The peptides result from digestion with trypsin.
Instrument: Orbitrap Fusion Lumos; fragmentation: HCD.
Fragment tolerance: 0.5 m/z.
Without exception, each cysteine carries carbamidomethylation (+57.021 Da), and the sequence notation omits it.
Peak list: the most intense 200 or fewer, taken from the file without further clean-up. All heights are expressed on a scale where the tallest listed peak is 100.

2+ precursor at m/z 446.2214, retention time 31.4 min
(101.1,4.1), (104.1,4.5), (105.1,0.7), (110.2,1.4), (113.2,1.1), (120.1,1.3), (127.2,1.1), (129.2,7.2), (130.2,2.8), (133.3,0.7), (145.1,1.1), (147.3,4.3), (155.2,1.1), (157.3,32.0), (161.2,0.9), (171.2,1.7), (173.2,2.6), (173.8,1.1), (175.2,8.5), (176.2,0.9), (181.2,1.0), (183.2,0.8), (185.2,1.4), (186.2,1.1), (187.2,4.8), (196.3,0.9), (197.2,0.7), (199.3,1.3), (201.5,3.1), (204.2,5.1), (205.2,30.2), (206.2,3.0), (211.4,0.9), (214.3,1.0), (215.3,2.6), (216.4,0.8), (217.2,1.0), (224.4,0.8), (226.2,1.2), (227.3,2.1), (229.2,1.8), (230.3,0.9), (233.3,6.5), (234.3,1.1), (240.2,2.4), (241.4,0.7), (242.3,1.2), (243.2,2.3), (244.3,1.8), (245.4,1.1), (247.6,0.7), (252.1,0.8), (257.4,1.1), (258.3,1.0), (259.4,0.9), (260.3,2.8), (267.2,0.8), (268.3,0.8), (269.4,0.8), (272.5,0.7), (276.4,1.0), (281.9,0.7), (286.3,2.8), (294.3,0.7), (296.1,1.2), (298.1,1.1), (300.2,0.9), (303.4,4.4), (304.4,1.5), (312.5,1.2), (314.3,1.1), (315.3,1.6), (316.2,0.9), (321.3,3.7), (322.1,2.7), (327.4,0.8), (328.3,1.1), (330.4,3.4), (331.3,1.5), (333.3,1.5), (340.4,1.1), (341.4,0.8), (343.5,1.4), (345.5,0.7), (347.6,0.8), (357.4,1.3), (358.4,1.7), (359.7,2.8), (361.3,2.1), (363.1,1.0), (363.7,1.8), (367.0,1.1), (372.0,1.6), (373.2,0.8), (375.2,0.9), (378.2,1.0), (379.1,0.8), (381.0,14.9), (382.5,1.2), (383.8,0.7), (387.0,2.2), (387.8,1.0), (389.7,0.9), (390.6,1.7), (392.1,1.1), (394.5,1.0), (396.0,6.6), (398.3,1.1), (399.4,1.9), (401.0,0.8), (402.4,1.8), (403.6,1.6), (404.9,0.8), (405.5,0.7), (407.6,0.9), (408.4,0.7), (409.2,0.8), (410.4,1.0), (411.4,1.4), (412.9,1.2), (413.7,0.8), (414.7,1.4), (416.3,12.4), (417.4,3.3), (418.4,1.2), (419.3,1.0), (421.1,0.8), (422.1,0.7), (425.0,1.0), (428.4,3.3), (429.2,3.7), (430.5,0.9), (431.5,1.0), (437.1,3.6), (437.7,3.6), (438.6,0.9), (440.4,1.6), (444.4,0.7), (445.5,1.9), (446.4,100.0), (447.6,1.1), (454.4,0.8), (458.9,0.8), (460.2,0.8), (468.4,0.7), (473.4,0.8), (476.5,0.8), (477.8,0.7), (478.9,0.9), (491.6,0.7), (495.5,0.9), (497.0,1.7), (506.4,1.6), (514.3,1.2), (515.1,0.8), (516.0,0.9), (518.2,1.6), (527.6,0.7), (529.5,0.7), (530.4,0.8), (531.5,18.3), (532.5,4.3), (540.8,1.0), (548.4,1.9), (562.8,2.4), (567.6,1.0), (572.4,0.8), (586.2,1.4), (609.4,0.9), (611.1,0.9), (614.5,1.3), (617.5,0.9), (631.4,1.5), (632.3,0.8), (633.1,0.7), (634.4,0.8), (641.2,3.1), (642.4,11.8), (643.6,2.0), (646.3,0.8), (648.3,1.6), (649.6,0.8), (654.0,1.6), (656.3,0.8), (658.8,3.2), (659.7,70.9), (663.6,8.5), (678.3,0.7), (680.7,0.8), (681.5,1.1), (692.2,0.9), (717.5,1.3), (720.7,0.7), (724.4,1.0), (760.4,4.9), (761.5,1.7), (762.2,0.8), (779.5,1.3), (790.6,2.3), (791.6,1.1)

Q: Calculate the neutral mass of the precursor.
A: Computed: 890.428 Da. Method: (m/z − 1.00728) × 2.

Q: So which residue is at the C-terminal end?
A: It is arginine (R).

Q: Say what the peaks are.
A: y1+ +R 175.2, y6+ 659.7, y7++ +T 381.0, b2+ +MT 233.3, y1-H2O+ 157.3, y2-H2O+ 286.3, y6-NH3+ 642.4, b2-H2O+ 215.3, a2+ 205.2, a3+ 333.3, y5+ or b5+ 531.5

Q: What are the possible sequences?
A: MTQGLGER 98%